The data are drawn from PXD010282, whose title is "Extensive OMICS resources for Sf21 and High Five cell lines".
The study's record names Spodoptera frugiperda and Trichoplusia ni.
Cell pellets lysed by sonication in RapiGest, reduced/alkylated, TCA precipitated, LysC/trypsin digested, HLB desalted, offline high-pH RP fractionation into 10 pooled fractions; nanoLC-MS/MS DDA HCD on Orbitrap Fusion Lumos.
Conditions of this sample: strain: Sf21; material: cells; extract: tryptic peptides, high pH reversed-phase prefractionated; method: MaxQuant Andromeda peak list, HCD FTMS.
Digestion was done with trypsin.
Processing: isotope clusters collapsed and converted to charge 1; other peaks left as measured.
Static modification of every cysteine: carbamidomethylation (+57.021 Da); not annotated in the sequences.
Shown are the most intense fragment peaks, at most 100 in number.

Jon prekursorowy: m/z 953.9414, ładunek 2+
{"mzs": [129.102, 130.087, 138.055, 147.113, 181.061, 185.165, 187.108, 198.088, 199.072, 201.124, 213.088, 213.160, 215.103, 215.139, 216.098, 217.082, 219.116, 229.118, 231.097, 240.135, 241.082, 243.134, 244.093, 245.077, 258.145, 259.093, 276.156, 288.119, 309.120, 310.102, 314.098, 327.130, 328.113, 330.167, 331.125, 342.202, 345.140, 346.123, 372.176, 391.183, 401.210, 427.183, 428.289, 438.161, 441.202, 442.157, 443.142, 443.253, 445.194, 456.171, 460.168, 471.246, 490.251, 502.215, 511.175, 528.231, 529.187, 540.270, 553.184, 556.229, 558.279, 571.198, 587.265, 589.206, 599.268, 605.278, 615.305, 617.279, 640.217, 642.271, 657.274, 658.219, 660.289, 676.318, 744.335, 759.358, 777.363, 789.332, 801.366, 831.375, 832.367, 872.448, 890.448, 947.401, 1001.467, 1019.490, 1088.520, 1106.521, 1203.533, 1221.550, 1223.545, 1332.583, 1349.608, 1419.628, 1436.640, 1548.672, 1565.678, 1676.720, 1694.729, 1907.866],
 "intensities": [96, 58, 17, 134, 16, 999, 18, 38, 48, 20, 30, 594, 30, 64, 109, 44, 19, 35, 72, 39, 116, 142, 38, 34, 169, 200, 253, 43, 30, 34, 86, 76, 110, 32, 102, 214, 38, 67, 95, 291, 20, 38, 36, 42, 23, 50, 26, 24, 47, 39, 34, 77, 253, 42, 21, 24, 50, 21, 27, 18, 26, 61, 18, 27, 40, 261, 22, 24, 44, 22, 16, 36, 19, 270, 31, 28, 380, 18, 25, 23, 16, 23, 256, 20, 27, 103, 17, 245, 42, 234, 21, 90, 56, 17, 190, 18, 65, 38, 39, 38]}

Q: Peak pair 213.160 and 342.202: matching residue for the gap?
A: The spacing of 129.042 matches glutamate (E), whose residue mass is 129.043.

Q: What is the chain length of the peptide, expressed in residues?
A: 17 residues in total.

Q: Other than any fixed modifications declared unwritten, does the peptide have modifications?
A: None to report.

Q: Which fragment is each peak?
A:
| m/z | ion |
|---|---|
| 147.113 | y1 +K |
| 276.156 | y2 +E |
| 391.183 | y3 +D |
| 490.251 | y4 +V |
| 605.278 | y5 +D |
| 676.318 | y6 +A |
| 777.363 | y7 +T |
| 890.448 | y8 +L |
| 1019.490 | y9 +E |
| 1106.521 | y10 +S |
| 1221.550 | y11 +D |
| 1349.608 | y12 +Q |
| 1436.640 | y13 +S |
| 1565.678 | y14 +E |
| 1694.729 | y15 +E |
| 213.160 | b2 +VI |
| 342.202 | b3 +E |
| 471.246 | b4 +E |
| 558.279 | b5 +S |
| 801.366 | b7 +QD |
| 129.102 | y1-H2O |
| 130.087 | y1-NH3 |
| 258.145 | y2-H2O |
| 587.265 | y5-H2O |
| 759.358 | y7-H2O |
| 1088.520 | y10-H2O |
| 1203.533 | y11-H2O |
| 1332.583 | y12-NH3 |
| 1676.720 | y15-H2O |
| 540.270 | b5-H2O |
| 185.165 | a2 |
| 443.253 | a4 |
| 187.108 | internal DV-CO |
| 198.088 | internal SQ-H2O |
| 199.072 | internal ES-H2O |
| 215.103 | internal DV |
| 215.139 | internal LT |
| 216.098 | internal SQ |
| 217.082 | internal ES |
| 231.097 | internal EE-CO |
| 241.082 | internal EE-H2O |
| 243.134 | internal IE |
| 244.093 | internal QD |
| 245.077 | internal DE |
| 259.093 | internal EE |
| 288.119 | internal TAD |
| 327.130 | internal ESQ-H2O |
| 328.113 | internal EES-H2O |
| 330.167 | internal SEL |
| 331.125 | internal SQD |
| 345.140 | internal ESQ |
| 346.123 | internal EES |
| 372.176 | internal IEE |
| 445.194 | internal DSEL |
| 460.168 | internal ESQD |

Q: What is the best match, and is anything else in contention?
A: VIEESQDSELTADVDEK, 99%

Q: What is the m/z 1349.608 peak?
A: Identity of m/z 1349.608: y12 - the last 12 residues (QDSELTADVDEK), charge 1+.

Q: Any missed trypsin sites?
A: None were missed.

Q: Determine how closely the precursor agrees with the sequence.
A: Calculation gives m/z 953.9418, hence an error of -0.5 ppm.

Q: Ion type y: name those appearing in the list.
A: y1, y2, y3, y4, y5, y6, y7, y8, y9, y10, y11, y12, y13, y14 and y15.